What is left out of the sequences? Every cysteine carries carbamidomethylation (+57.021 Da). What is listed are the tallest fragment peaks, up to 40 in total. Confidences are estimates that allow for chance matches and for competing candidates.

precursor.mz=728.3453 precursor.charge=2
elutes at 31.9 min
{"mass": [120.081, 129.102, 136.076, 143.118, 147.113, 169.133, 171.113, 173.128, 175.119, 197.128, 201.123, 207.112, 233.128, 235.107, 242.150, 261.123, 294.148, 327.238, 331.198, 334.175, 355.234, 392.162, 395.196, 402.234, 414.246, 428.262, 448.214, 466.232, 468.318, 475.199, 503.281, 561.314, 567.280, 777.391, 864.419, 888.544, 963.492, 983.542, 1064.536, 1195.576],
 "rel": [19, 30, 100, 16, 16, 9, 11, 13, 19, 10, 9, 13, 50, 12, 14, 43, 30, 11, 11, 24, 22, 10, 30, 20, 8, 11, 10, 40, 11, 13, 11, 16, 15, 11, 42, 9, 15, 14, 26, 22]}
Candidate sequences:
1. PYMTVSSEFPAAR, probability 90%
Modified residues: none; Molecular formula: C65H98N16O20S; Monoisotopic mass: 1454.6864 Da; Precursor error: -7.1 ppm; Cleavages seen: 8 of 12
Peak labels: {"136.076": "Imm-Y", "233.128": "a2", "261.123": "b2", "864.419": "y8", "1064.536": "y10", "1195.576": "y11", "175.119": "y1", "120.081": "Imm-F", "561.314": "y5", "963.492": "y9", "475.199": "b4-H2O", "173.128": "int TV-CO", "777.391": "y7", "392.162": "b3", "201.123": "int TV", "414.246": "y4"}

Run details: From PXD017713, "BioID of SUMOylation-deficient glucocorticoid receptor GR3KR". The sample analysed here came from Homo sapiens. Experimental condition: strain: Flp-In 293 T-REx; material: cells; genotype: BirA*-GR3KR SUMOylation-deficient glucocorticoid receptor (K277,293,703R), tetracycline-inducible; treatment: dexamethasone; time: 6 h; extract: Strep-Tactin biotin pull-down. The protease used was trypsin. Fragmentation by HCD; spectra measured on LTQ Orbitrap Elite.